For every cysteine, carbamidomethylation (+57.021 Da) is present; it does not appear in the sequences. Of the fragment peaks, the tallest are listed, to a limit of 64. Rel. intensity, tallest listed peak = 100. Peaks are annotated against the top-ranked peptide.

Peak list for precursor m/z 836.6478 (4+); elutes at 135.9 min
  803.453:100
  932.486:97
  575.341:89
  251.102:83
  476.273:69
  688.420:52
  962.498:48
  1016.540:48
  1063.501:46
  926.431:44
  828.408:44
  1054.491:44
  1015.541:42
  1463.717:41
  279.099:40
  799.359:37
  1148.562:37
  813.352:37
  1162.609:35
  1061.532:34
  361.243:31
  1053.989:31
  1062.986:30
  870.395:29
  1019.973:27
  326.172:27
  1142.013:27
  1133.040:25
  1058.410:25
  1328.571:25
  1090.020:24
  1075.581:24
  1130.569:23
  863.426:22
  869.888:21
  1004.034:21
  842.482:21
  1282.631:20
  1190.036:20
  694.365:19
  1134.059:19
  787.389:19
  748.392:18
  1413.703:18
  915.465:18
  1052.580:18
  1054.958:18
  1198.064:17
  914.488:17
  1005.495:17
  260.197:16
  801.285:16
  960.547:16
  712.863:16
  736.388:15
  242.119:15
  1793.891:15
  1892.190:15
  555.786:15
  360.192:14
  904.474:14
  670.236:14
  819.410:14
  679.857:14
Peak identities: y2 +LK (260.20) | y3 +T (361.24) | y4 +D (476.27) | y5 +V (575.34) | y6 +L (688.42) | y7 +D (803.45) | y8 +E (932.49) | y9 +E (1061.53) | y10 +S (1148.56) | b2 +DY (279.10) | b5 +FDE (670.24) | b6 +M (801.29) | b8 +KE (1058.41) | b13^2+ (813.35) | b14^2+ +I (869.89) | b15^2+ +L (926.43) | b17^2+ +WS (1062.99) | b19^2+ +AS (1142.01) | b22^2+ +EED (1328.57) | y8-18 (914.49) | y8-17 (915.47) | y10-18 (1130.57) | b17-18^2+ (1053.99) | b17-17^2+ (1054.49) | b19-18^2+ (1133.04) | a2 (251.10) | b14^2+ isotope (870.40)
First choice: DYFDEMKEYGPIHILWSASEEDLVDTLK
Confidence in the match: secure
Modifications: none | Calculated monoisotopic mass: 3342.5642 Da | Mass error: -0.6 ppm | Share of listed intensity explained: 55% | Cleavages seen: 17 of 27 | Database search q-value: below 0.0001 | Measured neutral mass: 3342.562 Da

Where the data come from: The sample was sourced from Cricetulus griseus. Conditions of this sample: strain: CHO-K1 (monoclonal antibody producing); material: cells; medium: SFM-II; treatment: 37 °C (no shift). The proteins were cleaved with trypsin. Tandem mass spectra were obtained on Orbitrap Eclipse by means of HCD fragmentation.